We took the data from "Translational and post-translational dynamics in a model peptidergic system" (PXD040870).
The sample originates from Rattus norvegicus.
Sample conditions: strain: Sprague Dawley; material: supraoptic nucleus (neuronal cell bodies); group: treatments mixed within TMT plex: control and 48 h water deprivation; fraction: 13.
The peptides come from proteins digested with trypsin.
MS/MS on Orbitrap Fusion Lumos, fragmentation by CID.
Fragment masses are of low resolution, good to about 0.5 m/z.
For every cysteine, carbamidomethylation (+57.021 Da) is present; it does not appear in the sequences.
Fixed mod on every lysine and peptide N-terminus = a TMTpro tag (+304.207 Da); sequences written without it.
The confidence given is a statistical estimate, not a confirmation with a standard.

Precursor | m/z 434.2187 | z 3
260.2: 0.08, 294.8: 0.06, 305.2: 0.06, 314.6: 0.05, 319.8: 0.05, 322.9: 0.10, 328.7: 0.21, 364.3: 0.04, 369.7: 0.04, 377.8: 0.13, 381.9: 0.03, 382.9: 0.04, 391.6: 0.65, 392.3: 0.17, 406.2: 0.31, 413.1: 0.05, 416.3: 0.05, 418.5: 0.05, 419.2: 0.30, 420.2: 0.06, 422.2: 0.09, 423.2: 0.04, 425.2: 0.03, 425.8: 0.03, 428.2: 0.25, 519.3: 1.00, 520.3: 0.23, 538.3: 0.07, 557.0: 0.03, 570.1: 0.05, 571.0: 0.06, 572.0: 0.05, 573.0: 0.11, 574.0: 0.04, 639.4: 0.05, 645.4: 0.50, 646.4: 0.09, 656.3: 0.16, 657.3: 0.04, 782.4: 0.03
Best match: NPEHPSCR, 0.95
Mods: only the fixed ones; Chemical formula: C47[13C]7H86N16[15N]2O17S; Theoretical neutral mass: 1299.6315 Da; Mass error: +2.2 ppm; Intensity explained: 67%; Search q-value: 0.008; Protein match: ADP-ribosyl cyclase/cyclic ADP-ribose hydrolase 1 (Cd38, Q64244); Species: Rattus norvegicus; Precursor neutral mass: 1299.634 Da; Residues the ladder does not order: P2-E3, S6-R8
Ion assignments:
y4²⁺: 260.2
y5²⁺: 328.7
b4²⁺: 391.6
b1: 419.2
b1 isotope: 420.2
y3: 422.2
parent-H2O³⁺: 428.2
y4: 519.3
y4 isotope: 520.3
b3: 645.4
b3 isotope: 646.4
y5: 656.3
y5 isotope: 657.3
b4: 782.4